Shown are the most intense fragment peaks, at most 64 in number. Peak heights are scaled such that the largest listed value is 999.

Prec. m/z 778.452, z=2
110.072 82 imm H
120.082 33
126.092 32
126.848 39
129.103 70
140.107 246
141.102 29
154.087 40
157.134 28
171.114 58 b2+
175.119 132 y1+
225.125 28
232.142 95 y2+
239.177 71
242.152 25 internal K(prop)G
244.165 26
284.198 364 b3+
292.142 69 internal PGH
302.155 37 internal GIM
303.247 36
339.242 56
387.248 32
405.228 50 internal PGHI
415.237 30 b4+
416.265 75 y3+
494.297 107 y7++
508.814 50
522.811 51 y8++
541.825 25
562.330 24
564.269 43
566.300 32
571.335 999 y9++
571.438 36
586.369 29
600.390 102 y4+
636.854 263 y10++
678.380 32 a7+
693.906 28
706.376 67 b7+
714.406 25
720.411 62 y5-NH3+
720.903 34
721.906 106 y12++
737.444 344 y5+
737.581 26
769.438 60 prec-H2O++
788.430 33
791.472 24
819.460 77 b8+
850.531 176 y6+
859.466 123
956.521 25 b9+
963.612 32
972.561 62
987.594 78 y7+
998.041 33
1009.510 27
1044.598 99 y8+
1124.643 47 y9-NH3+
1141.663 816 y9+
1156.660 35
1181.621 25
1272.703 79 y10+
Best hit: IGIMPGHIHK(prop)K(prop)GR
Reliability: very likely, 90%
Modified residues: propionylation on K10 and propionylation on K11; Share of listed intensity explained: 75%; Backbone bonds with an ion: 12 of 12; Source protein: Succinate--CoA ligase [ADP/GDP-forming] subunit alpha, mitochondrial (SUCLG1, P53597); Position in protein: 183-195; Species: Homo sapiens

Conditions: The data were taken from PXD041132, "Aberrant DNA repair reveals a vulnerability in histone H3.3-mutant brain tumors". Sample species: Homo sapiens. Experimental condition: strain: U2OS; material: cells (histone gel bands from total extract). Proteins were subjected to digestion with trypsin. Precursors were fragmented using HCD; instrument: Q Exactive HF.